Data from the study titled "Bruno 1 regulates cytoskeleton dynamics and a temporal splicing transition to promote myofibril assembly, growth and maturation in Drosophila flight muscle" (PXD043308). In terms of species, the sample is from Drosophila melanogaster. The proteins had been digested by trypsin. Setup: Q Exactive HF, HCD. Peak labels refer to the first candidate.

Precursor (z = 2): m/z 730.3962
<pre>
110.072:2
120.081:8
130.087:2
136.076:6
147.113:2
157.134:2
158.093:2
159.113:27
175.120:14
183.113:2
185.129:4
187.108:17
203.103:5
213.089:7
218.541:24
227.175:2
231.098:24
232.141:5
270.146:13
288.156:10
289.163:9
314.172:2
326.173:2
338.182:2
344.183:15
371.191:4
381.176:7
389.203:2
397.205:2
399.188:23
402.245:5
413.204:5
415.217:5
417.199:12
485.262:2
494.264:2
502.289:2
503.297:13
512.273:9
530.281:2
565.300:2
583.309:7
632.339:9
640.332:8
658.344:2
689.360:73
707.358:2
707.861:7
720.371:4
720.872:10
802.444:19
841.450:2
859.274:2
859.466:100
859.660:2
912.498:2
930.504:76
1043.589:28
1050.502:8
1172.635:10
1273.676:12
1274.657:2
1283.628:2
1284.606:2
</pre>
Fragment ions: 157.134 is int(LA-CO), 158.093 is y1-NH3, 159.113 is a2, 175.120 is y1, 185.129 is int(LA), 187.108 is b2, 203.103 is int(TE-CO), 213.089 is int(TE-H2O), 231.098 is int(TE), 232.141 is y2, 270.146 is b3-H2O, 288.156 is b3, 289.163 is y3, 314.172 is int(ELA), 326.173 is int(TEL-H2O), 344.183 is int(TEL), 371.191 is int(ELAG), 389.203 is a4, 399.188 is b4-H2O, 402.245 is y4, 415.217 is int(TELA), 417.199 is b4, 502.289 is a5, 503.297 is y5, 512.273 is b5-H2O, 530.281 is b5, 583.309 is b6-H2O, 632.339 is y6, 640.332 is b7-H2O, 658.344 is b7, 689.360 is y7, 802.444 is y8, 841.450 is y9-H2O, 859.466 is y9, 912.498 is y10-H2O, 930.504 is y10, 1043.589 is y11, 1172.635 is y12, 1273.676 is y13
Best match: SVTELAGIGETLGGR
P(correct): 0.90
Formula: C61H106N18O23 | Explained intensity: 84% | Cleavages seen: 13 of 14 | From protein: Barrier-to-autointegration factor (baf, Q9VLU0) | Stretches of unproven order: S1-V2